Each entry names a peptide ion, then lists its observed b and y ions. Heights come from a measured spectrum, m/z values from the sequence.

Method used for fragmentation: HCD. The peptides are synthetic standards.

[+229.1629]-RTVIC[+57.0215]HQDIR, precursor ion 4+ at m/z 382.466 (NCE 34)
175.119 : 43 "y1+"
193.639 : 4 "b1++"
244.163 : 5 "b2++"
288.203 : 100 "y2+"
293.697 : 8 "b3++"
332.859 : 3 "b6+++"
334.677 : 4 "y5++"
350.239 : 15 "b4++"
375.545 : 6 "b7+++"
403.230 : 22 "y3+"
413.887 : 10 "b8+++"
414.693 : 3 "y6++"
430.255 : 38 "b5++"
498.784 : 14 "b6++"
531.289 : 28 "y4+"
668.347 : 3 "y5+"
699.471 : 4 "b4+"
859.502 : 5 "b5+"

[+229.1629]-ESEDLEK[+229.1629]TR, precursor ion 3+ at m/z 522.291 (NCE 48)
175.119 : 93 "y1+"
276.167 : 11 "y2+"
317.216 : 18 "y3++"
359.213 : 29 "b1+"
438.279 : 42 "y5++"
446.245 : 27 "b2+"
495.793 : 4 "y6++"
560.314 : 4 "y7++"
575.287 : 26 "b3+"
603.830 : 12 "y8++"
633.424 : 4 "y3+"
690.314 : 100 "b4+"
762.467 : 5 "y4+"
803.398 : 10 "b5+"
875.551 : 6 "y5+"
932.441 : 9 "b6+"

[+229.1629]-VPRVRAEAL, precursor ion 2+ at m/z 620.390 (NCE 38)
132.102 : 8 "y1+"
203.139 : 12 "y2+"
329.239 : 100 "b1+"
419.285 : 23 "b5++"
454.803 : 13 "b6++"
456.275 : 32 "y8++"
519.325 : 64 "b7++"
554.843 : 16 "b8++"
559.320 : 7 "y5+"
582.393 : 4 "b3+"
658.388 : 10 "y6+"
911.542 : 48 "y8+"

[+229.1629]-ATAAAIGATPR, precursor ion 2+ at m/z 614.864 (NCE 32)
175.119 : 1 "y1+"
272.172 : 2 "y2+"
301.207 : 4 "b1+"
402.255 : 2 "b2+"
473.292 : 2 "b3+"
501.278 : 1 "y5+"
544.329 : 3 "b4+"
614.362 : 14 "y6+"
615.366 : 100 "b5+"
685.399 : 1 "y7+"
728.450 : 3 "b6+"
756.436 : 2 "y8+"
785.472 : 3 "b7+"
827.473 : 2 "y9+"
856.509 : 3 "b8+"
928.521 : 4 "y10+"
957.557 : 3 "b9+"